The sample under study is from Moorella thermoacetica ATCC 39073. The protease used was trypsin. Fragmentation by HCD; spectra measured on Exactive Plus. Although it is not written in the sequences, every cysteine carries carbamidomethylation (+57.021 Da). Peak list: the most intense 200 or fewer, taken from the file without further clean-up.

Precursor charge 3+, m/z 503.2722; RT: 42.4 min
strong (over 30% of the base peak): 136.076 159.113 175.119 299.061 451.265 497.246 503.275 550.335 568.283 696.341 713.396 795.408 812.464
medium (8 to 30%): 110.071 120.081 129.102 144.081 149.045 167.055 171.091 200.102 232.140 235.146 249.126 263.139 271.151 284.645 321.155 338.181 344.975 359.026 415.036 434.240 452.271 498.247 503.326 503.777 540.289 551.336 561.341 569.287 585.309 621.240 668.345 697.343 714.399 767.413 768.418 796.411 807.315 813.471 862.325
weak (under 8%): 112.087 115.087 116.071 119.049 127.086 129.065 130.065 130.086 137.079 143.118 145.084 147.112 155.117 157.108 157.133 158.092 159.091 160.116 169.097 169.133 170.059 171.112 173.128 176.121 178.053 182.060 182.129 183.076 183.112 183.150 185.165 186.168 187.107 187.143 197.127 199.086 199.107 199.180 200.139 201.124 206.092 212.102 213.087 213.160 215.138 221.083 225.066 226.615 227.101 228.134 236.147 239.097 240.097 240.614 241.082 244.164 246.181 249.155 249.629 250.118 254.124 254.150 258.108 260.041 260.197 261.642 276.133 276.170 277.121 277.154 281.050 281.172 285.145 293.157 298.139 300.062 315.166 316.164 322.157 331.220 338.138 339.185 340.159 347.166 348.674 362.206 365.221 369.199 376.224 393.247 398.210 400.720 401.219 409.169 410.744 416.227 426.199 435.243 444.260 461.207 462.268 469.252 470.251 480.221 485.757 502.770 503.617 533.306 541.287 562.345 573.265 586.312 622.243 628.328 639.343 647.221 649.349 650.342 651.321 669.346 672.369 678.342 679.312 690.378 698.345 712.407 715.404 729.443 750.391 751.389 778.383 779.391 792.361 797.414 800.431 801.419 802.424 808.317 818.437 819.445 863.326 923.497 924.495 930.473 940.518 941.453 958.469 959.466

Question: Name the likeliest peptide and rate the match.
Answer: RNPEAQVYVLYR
Reliability: 0.99

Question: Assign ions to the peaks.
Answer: 112.087 is Imm-R-NH3, 136.076 is Imm-Y, 137.079 is Imm-Y iso1, 157.108 is y1-H2O, 158.092 is y1-NH3, 175.119 is y1, 176.121 is y1 iso1, 185.165 is int. VL-CO, 186.168 is int. VL-CO iso1, 199.107 is int. PE-CO, 200.102 is int. AQ, 200.139 is int. QV-CO, 212.102 is int. NP, 213.160 is int. VL, 227.101 is int. PE, 228.134 is int. QV, 235.146 is int. VY-CO, 236.147 is int. VY-CO iso1, 240.614 is b4-NH3++, 249.126 is b4++, 249.629 is b4++ iso1, 254.124 is b2-NH3, 263.139 is int. VY, 271.151 is b2, 276.133 is b5-NH3++, 277.154 is int. LY, 284.645 is b5++, 285.145 is b5++ iso1, 298.139 is int. PEA, 321.155 is y2-NH3, 322.157 is y2-NH3 iso1, 338.181 is y2, 339.185 is y2 iso1, 340.159 is b6-NH3++, 348.674 is b6++, 362.206 is int. VYV, 376.224 is int. YVL, 398.210 is b7++, 426.199 is int. PEAQ, 434.240 is y3-NH3, 435.243 is y3-NH3 iso1, 451.265 is y3, 452.271 is y3 iso1, 469.252 is a4, 470.251 is a4 iso1, 480.221 is b4-NH3, 497.246 is b4, 498.247 is b4 iso1, 503.275 is prec+++, 533.306 is y4-NH3, 540.289 is a5, 541.287 is a5 iso1, 550.335 is y4, 551.336 is y4 iso1, 568.283 is b5, 569.287 is b5 iso1, 668.345 is a6, 669.346 is a6 iso1, 679.312 is b6-NH3, 696.341 is b6, 697.343 is b6 iso1, 698.345 is b6 iso2, 713.396 is y5, 714.399 is y5 iso1, 715.404 is y5 iso2, 767.413 is a7, 768.418 is a7 iso1, 778.383 is b7-NH3, 779.391 is b7-NH3 iso1, 795.408 is b7, 796.411 is b7 iso1, 797.414 is b7 iso2, 812.464 is y6, 813.471 is y6 iso1, 923.497 is y7-NH3, 924.495 is y7-NH3 iso1, 930.473 is a8, 940.518 is y7, 941.453 is b8-NH3, 958.469 is b8, 959.466 is b8 iso1

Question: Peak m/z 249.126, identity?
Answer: You are looking at b4++ at m/z 249.126, which corresponds to the first 4 residues (RNPE), charge 2+.

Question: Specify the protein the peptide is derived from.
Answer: 4Fe-4S ferredoxin, iron-sulfur binding protein (Moth_1194, Q2RJ81), residues 1254 to 1265 (shared; other genes: 3).

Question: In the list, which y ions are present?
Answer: y1, y2, y3, y4, y5, y6 and y7.

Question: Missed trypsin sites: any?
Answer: Number missed: 1, directly after R1.